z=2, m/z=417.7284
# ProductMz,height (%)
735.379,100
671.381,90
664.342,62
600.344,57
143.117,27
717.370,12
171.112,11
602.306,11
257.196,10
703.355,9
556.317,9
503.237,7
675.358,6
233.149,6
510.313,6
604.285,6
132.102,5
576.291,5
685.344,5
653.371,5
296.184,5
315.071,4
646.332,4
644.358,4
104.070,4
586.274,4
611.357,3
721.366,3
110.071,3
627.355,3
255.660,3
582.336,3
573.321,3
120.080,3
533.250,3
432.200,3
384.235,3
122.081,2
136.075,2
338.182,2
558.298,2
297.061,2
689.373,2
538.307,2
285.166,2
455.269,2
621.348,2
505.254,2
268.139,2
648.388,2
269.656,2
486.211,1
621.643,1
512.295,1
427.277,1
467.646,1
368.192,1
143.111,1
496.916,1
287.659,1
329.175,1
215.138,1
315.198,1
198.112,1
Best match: VAGRAM(ox)TL [secure, 99%]
PTMs: oxidation on M6
Elemental formula: C34H63N11O11S
Calculated monoisotopic mass: 833.4429 Da
Matched intensity: 77%
Bonds covered: 6 of 7
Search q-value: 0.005
Protein: Transforming acidic coiled-coil-containing protein 3 (TACC3, Q9Y6A5)
Neutral mass: 833.442 Da
Peak annotations:
735.379 → y7
671.381 → y7-CH4SO
664.342 → y6
600.344 → y6-CH4SO
143.117 → a2
717.370 → y7-H2O
171.112 → b2
602.306 → b6
703.355 → b7
675.358 → a7
233.149 → y2
132.102 → y1
685.344 → b7-H2O
646.332 → y6-H2O
432.200 → int(GRAM(ox))
384.235 → b4
538.307 → b6-CH4SO
285.166 → int(AGR)
455.269 → b5
427.277 → a5
368.192 → y7 2+
215.138 → y2-H2O

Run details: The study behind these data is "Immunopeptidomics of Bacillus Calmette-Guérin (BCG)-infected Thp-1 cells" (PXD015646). There was no protease digestion in this experiment. The peptides were measured on Orbitrap Fusion Lumos.